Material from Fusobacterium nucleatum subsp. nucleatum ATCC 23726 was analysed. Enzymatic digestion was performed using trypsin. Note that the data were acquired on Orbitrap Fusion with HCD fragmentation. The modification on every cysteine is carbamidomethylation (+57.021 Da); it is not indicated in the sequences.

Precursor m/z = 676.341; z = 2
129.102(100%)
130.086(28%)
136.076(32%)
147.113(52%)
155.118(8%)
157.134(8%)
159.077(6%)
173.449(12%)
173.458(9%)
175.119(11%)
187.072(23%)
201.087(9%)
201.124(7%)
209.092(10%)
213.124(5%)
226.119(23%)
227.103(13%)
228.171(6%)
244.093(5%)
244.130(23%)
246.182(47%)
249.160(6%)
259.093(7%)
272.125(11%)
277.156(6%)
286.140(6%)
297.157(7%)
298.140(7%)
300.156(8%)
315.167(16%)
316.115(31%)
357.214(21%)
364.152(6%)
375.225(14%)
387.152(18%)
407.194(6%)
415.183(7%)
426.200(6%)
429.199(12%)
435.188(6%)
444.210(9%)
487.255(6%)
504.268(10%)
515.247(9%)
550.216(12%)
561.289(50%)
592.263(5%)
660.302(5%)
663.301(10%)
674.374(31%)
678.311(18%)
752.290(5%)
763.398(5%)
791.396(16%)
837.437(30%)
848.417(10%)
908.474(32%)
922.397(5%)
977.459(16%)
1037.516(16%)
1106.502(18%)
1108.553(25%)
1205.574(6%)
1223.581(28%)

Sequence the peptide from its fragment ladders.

Converting the precursor at m/z 676.341 (2+) to neutral mass gives 1350.667 Da.

Reading the y ions from the C-terminus, with water plus a proton (19.018) as the start:
y1 147.113: +128.095 = K
y2 246.182: +99.069 = V
y3 375.225: +129.043 = E
y4 504.268: +129.043 = E
y5 561.289: +57.021 = G
y6 674.374: +113.085 = L/I
y7 837.437: +163.063 = Y
y8 908.474: +71.037 = A
y9 1037.516: +129.042 = E
y10 1108.553: +71.037 = A
y11 1223.581: +115.028 = D
From the last y ion to the intact peptide (MH+): 128.09 = K

Series: b; read from: N-terminus; start: a proton (1.007):
b2 244.130: +243.123 = possibly D + K, or R + S
b3 315.167: +71.037 = A
b4 444.210: +129.043 = E
b5 515.247: +71.037 = A
b6 678.311: +163.064 = Y
b7 791.396: +113.085 = L/I
b8 848.417: +57.021 = G
b9 977.459: +129.042 = E
b10 1106.502: +129.043 = E
b11 1205.574: +99.072 = V
MH+ minus water minus the last b ion: 128.09 = K

The spectrum matches KDAEAYLGEEVK, whose calculated mass is 1350.667 Da. The mass differences alone cannot distinguish L from I.

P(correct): 0.99
Fragment ions: 129.102 (y1-H2O), 147.113 (y1), 561.289 (y5), 246.182 (y2), 136.076 (Imm-Y), 908.474 (y8), 674.374 (y6), 316.115 (int DAE), 837.437 (y7), 130.086 (y1-NH3), 1223.581 (y11), 1108.553 (y10), 244.130 (b2), 187.072 (int DA), 226.119 (b2-H2O), 357.214 (y3-H2O), 387.152 (int DAEA), 1106.502 (b10), 678.311 (b6), 315.167 (b3), 1037.516 (y9), 977.459 (b9), 791.396 (b7), 375.225 (y3), 227.103 (b2-NH3), 429.199 (int LGEE), 272.125 (int AEA), 504.268 (y4), 848.417 (b8), 444.210 (b4), 201.087 (int AE), 515.247 (b5), 300.156 (int LGE), 415.183 (int GEEV), 259.093 (int EE), 297.157 (b3-H2O), 298.140 (b3-NH3), 159.077 (int DA-CO), 426.200 (b4-H2O), 277.156 (int YL), 435.188 (int AEAY), 228.171 (y2-H2O), 249.160 (int YL-CO), 487.255 (a5), 1205.574 (b11), 364.152 (int EAY), 660.302 (b6-H2O), 763.398 (a7)